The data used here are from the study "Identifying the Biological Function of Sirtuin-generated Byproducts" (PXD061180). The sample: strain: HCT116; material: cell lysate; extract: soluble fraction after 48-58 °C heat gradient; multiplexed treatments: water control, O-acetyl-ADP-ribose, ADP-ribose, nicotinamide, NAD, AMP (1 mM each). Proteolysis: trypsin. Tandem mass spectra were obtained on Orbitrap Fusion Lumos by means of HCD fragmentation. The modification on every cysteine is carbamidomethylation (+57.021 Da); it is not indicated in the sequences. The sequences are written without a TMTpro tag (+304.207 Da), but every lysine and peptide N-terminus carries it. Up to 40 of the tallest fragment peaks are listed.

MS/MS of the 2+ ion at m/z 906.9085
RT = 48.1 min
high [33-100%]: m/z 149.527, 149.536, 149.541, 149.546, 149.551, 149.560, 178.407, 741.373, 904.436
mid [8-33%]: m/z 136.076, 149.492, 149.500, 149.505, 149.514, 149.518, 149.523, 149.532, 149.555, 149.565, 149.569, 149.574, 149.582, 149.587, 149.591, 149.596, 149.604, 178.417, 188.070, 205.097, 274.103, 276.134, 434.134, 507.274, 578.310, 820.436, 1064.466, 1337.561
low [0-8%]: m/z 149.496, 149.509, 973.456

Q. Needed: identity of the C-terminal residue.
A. It is tryptophan (W).

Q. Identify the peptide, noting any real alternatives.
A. SDAYYCTGDVTAW
Reliability: 99%

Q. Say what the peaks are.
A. 741.373 = b4, 904.436 = b5, 136.076 = Y immonium, 1337.561 = b9, 578.310 = b3, 1064.466 = b6, 205.097 = y1, 434.134 = int(CTGD), 507.274 = b2, 274.103 = int(TGD), 276.134 = y2

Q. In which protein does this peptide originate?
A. Poly [ADP-ribose] polymerase 1 (PARP1, P09874), residues 306 to 318.